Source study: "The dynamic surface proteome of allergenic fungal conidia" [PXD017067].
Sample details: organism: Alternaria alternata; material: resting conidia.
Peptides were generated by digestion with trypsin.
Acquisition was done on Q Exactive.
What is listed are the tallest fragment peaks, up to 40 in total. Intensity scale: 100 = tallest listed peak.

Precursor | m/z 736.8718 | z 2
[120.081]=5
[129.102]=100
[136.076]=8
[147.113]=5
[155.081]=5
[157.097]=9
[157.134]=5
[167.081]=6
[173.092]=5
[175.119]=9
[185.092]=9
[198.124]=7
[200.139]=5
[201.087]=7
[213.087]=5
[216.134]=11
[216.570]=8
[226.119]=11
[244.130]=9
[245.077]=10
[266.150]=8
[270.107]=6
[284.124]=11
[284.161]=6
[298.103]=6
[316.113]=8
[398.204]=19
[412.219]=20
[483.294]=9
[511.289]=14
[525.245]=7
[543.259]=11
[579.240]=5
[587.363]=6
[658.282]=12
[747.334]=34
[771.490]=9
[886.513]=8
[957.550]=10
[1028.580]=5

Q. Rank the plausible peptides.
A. EADEAADAIINGRK
Estimated confidence: almost certain, 99%
Not ruled out: none in contention

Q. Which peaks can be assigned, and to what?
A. y1-H2O+ (129.102), y1+ (147.113), a2+ (173.092), b2+ (201.087), b3-H2O+ (298.103), b3+ (316.113), y5+ (587.363), y7+ (771.490), y8+ (886.513), y9+ (957.550), y10+ (1028.580)

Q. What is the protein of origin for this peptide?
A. D-xylose 1-dehydrogenase (NADP(+), D-xylono-1,5-lactone-forming) (AA0117_g7768, A0A4Q4NBX8, Alternaria alternata), residues 346 to 359 (shared; other genes: 1).